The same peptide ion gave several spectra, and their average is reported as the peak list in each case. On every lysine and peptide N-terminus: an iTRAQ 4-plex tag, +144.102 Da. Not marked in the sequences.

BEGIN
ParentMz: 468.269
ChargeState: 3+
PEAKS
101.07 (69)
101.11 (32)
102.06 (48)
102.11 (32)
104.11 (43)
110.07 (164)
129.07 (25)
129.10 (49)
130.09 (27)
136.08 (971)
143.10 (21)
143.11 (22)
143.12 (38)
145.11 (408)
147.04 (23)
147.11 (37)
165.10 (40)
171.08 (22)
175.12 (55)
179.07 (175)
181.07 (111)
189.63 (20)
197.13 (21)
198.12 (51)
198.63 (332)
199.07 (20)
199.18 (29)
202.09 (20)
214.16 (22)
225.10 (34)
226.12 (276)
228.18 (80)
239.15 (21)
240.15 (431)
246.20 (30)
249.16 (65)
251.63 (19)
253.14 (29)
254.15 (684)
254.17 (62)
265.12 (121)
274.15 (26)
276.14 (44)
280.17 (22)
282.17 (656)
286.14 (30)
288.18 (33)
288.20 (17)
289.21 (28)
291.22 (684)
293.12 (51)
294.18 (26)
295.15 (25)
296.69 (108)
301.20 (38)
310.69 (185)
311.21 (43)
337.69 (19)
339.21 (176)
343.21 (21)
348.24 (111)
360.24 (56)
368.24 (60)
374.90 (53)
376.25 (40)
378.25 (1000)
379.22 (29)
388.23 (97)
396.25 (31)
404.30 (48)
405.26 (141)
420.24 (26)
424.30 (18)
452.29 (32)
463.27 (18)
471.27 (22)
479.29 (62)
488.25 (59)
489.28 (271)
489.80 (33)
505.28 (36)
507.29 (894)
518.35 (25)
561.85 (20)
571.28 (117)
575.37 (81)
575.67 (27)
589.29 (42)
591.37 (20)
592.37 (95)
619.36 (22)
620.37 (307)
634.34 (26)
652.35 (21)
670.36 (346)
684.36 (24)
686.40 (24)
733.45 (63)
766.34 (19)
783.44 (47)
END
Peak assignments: Imm-Q 101.07, Imm-E 102.06, Imm-H 110.07, Imm-Y 136.08, tag ion 145.11, y2++ 189.63, int. PQ-CO 198.12, int. PQ 226.12, b3++ 254.15, a1 254.17, int. YE-CO 265.12, b1 282.17, y1 291.22, int. YE 293.12, b4++ 310.69, int. PQL 339.21, y2-H2O 360.24, y2 378.25, b2 379.22, int. PQLL 452.29, a3 479.29, y3-H2O 489.28, b3 507.29, a4 592.37, b4 620.37, y4-H2O 652.35, y4 670.36, b5 733.45, y5 783.44
Peptide call: HPQLLYESK
Confidence: 99%
Could also be: -
Monoisotopic mass: 1401.7860 Da; Cleavages seen: 7 of 8; Protein's organism: Plasmodium falciparum

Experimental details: The sample comes from Plasmodium falciparum. MS2 fragmentation method: HCD.